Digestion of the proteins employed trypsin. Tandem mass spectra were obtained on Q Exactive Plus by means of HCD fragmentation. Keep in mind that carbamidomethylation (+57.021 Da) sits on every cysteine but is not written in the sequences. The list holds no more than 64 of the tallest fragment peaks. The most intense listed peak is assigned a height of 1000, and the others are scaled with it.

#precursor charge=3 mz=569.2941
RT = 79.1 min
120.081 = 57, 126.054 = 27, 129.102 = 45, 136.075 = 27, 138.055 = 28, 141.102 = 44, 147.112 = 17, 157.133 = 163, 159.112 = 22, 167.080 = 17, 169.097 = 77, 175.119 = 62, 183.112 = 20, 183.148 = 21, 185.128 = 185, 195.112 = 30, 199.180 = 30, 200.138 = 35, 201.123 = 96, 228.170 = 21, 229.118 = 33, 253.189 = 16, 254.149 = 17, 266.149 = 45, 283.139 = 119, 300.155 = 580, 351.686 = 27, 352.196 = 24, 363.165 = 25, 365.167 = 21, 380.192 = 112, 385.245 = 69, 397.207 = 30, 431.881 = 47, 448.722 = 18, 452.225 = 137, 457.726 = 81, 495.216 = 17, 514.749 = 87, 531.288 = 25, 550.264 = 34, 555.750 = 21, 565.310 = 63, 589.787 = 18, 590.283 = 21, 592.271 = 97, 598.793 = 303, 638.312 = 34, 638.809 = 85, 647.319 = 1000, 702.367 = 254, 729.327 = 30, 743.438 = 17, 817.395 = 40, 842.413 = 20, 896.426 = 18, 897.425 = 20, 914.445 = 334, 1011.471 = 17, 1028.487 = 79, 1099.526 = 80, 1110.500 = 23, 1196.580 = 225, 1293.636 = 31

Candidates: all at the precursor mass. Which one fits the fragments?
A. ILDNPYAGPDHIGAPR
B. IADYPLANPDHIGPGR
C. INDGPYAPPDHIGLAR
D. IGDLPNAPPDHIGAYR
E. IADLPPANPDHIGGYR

IADLPPANPDHIGGYR, labeled E.

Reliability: very high
Peak identities: 136.075 is Imm-Y | 141.102 is internal-PA-CO | 157.133 is a2 | 169.097 is internal-PA | 175.119 is y1 | 185.128 is b2 | 195.112 is internal-PP | 201.123 is internal-DL-CO | 229.118 is internal-DL | 266.149 is internal-PPA | 283.139 is internal-PAN | 300.155 is b3 | 351.686 is y6++ | 380.192 is internal-PPAN | 397.207 is internal-ADLP | 448.722 is y8-H2O++ | 452.225 is y4 | 457.726 is y8++ | 495.216 is internal-PANPD | 514.749 is y9++ | 550.264 is y10++ | 565.310 is y5 | 589.787 is y11-H2O++ | 590.283 is y11-NH3++ | 592.271 is internal-PPANPD | 598.793 is y11++ | 638.312 is y12-H2O++ | 638.809 is y12-NH3++ | 647.319 is y12++ | 702.367 is y6 | 817.395 is y7 | 897.425 is y8-NH3 | 914.445 is y8 | 1011.471 is y9-NH3 | 1028.487 is y9 | 1099.526 is y10 | 1196.580 is y11 | 1293.636 is y12